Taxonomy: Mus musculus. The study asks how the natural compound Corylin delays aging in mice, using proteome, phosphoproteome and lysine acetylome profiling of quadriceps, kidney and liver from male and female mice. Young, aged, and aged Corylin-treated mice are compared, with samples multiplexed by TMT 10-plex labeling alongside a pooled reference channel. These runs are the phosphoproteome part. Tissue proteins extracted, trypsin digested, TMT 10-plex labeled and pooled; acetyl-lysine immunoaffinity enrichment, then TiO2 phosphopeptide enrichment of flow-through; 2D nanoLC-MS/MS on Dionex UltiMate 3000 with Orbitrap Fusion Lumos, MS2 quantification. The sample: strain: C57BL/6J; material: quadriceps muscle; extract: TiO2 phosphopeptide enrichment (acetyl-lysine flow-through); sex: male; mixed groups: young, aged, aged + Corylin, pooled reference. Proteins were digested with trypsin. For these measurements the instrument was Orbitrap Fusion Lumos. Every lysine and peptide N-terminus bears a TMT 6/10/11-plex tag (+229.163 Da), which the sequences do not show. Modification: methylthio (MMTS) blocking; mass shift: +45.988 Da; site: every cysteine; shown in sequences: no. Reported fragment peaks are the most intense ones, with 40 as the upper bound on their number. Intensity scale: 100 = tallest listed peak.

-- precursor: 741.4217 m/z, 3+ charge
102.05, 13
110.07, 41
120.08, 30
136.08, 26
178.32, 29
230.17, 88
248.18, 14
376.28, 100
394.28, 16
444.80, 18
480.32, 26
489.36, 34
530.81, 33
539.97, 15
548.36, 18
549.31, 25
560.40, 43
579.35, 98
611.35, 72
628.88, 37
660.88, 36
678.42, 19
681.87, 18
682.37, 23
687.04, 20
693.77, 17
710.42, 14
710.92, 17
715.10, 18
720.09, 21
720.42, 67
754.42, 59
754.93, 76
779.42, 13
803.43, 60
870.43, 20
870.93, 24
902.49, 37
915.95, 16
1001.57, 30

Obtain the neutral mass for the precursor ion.
2221.243 Da, from (m/z − 1.00728) × 3.

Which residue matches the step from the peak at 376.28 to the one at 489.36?
Delta = 113.08; match: leucine or isoleucine (L/I) (residue mass 113.08).

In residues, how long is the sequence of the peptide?
13 residues long.

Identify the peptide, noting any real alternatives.
KTVTAM[Oxidation]DVVY[Phospho]ALK [confident, 99%]

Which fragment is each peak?
136.08	imm(Y)
230.17	whole tag
376.28	y1
394.28	b3(2+)
444.80	b4(2+)
480.32	b5(2+)
489.36	y2
560.40	y3
611.35	b7(2+)
660.88	b8(2+)
710.42	b9(2+)
710.92	b9(2+) isotope
720.09	precursor-CH4SO(3+)
803.43	y4
902.49	y5
1001.57	y6

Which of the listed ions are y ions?
y1, y2, y3, y4, y5 and y6.

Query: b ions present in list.
b3, b4, b5, b7, b8 and b9.

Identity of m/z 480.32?
That's b5(2+) at m/z 480.32, in other words the first 5 residues (KTVTA), charge 2+.